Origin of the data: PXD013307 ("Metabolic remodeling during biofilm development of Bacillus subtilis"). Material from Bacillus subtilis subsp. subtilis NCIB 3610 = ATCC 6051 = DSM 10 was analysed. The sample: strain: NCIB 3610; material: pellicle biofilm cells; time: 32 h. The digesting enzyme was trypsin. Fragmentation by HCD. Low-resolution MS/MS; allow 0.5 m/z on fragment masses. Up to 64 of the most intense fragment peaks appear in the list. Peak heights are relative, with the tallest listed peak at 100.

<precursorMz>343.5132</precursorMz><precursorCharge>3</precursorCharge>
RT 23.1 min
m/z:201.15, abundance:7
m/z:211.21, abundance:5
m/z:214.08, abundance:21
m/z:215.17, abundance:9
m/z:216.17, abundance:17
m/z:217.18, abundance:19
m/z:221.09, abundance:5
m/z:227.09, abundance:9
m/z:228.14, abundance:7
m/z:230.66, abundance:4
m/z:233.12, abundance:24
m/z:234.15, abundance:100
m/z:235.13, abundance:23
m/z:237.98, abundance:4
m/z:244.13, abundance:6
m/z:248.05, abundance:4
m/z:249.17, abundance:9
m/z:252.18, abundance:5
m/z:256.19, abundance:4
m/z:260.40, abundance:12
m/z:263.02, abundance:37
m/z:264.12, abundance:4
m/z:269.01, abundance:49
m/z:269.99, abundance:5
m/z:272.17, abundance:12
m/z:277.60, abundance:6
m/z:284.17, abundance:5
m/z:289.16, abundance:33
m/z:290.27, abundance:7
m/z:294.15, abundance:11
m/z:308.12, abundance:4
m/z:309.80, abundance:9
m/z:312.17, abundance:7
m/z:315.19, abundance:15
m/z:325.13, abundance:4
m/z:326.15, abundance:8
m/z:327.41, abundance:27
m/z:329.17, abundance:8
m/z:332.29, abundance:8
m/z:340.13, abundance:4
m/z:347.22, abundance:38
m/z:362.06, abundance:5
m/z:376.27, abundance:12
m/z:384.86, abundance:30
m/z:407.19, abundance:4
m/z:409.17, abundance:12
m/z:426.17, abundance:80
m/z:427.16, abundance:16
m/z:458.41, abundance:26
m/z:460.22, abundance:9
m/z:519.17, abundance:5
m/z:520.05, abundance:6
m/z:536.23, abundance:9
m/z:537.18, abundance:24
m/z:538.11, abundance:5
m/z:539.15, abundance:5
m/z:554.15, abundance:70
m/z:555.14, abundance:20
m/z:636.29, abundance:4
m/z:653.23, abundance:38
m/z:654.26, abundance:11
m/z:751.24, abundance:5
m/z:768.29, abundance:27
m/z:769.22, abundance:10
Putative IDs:
1. LFDVQHNR | 99%
Monoisotopic mass: 1027.5199 Da
Error: -2.1 ppm
Matched intensity: 43%
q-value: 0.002
Species: Bacillus subtilis
Observed mass: 1027.518 Da
Order not shown by the fragments: N7-R8
Peak labels: 233.12 a2; 272.17 y2-NH3; 277.60 y4++; 289.16 y2; 327.41 y5++; 384.86 y6++; 409.17 y3-NH3; 426.17 y3; 427.16 y3 M+1; 458.41 y7++; 554.15 y4; 555.14 y4 M+1; 653.23 y5; 654.26 y5 M+1; 768.29 y6; 769.22 y6 M+1